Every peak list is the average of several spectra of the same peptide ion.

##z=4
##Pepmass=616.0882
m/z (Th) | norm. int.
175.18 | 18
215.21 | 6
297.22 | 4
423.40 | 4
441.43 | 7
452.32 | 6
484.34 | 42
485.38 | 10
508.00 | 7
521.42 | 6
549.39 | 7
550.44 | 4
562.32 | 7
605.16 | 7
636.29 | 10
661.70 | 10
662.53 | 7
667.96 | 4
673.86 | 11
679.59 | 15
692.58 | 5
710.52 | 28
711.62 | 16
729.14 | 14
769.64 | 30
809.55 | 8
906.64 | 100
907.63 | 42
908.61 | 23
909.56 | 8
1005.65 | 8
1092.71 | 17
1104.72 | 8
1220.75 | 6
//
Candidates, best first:
  SELLLTHNPVHQSVPVLLHGDR, probability 0.99
Modifications: none; Formula: C109H177N33O32; Calculated mass: 2460.3237 Da; Explained intensity: 76%; Bond coverage: 10 of 21
Marked peaks: 175.18 [y1]; 484.34 [y4]; 710.52 [y6]; 809.55 [y7]; 906.64 [y8]; 1092.71 [y10]; 1220.75 [y11]; 679.59 [y12 2+]; 636.29 [y17 3+]; 673.86 [y18 3+]; 1104.72 [b10]; 692.58 [y6-H2O]; 769.64 [b14-H2O 2+]; 729.14 [y13 2+ or b13 2+]; 485.38 [y4 13C]; 711.62 [y6 13C]; 907.63 [y8 13C]

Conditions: Species: Zea mays. Precursors were fragmented using HCD. Fragment tolerance: 0.5 m/z.